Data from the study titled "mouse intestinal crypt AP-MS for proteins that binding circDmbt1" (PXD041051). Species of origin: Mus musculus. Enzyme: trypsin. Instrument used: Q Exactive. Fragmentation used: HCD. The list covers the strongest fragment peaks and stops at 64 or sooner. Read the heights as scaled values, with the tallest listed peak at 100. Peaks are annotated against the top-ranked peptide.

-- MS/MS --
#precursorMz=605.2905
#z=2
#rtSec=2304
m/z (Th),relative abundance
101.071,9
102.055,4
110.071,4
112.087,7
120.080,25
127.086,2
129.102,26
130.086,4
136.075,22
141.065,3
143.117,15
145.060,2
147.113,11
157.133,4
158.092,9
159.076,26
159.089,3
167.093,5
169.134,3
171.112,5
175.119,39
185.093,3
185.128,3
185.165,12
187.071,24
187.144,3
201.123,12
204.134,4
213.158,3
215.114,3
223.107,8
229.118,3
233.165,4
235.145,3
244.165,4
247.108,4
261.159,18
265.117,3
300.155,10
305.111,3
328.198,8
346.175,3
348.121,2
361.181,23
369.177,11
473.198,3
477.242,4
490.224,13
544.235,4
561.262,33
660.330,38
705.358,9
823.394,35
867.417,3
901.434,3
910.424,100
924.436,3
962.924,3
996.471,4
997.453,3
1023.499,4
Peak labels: 175.119: y1, 361.181: y3, 490.224: y4, 561.262: y5, 660.330: y6, 823.394: y7, 910.424: y8, 1023.499: y9, 187.071: b2, 300.155: b3, 158.092: y1-NH3, 473.198: y4-NH3, 544.235: y5-NH3, 369.177: b4-H2O, 159.076: a2, 143.117: int. VA-CO, 157.133: int. AI-CO, 171.112: int. VA, 185.128: int. AI, 201.123: int. IS, 102.055: immonium E, 112.087: immonium R-NH3, 136.075: immonium Y
Suggested sequence: DAISYVAEGER (very high)
PTMs: none | Calculated monoisotopic mass: 1208.5673 Da | Mass error: -0.7 ppm | Explained intensity: 67% | Protein match: Sodium/hydrogen exchanger 3 (Slc9a3, G3X939) | Protein's organism: Mus musculus | Stretches of unproven order: D1-A2, G9-E10